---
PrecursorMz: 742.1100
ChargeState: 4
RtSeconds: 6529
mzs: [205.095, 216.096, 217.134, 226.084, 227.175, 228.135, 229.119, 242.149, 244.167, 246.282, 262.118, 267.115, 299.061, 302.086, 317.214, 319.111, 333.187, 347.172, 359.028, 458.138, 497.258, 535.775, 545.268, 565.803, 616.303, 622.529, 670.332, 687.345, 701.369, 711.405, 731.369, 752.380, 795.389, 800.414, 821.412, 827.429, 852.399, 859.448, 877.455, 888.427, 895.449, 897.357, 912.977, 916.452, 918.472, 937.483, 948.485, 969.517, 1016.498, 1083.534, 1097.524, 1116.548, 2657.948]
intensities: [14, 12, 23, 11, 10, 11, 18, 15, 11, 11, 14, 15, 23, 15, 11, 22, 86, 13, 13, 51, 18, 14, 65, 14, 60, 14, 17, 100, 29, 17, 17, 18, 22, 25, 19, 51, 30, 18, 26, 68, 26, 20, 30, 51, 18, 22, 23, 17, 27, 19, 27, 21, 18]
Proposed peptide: GFFTQHAVQVFNSYIQ(+0.98)C(+57.02)HLAAPDGTR
Reliability: outside chance, 35%
Other possibilities: GFFTQHAVQVFNSYIQC(+57.02)HLAAPDGTR picked at isotope +1 [outside chance, 30%]; GFFTQHAVQVFN(+0.98)SYIQC(+57.02)HLAAPDGTR [outside chance, 20%]
From protein: Exportin-4 (XPO4, Q9C0E2); Protein's organism: Homo sapiens; Measured neutral mass: 2964.411 Da
Assignments (top candidate): 687.345 -> y7 | 333.187 -> y3 | 888.427 -> b8 | 545.268 -> y5 | 616.303 -> y6 | 852.399 -> y15++ | 1016.498 -> b9 | 1097.524 -> y10 | 800.414 -> y8 | 937.483 -> y9 | 670.332 -> y12++ | 205.095 -> b2 | 262.118 -> int. FN | 216.096 -> y4-NH3++ | 228.135 -> int. VQ

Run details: Sample source (organism): Homo sapiens. Conditions of this sample: material: cultured cells; fraction: HILIC fraction 11. Proteins were subjected to digestion with trypsin. Fragment ions were generated by HCD.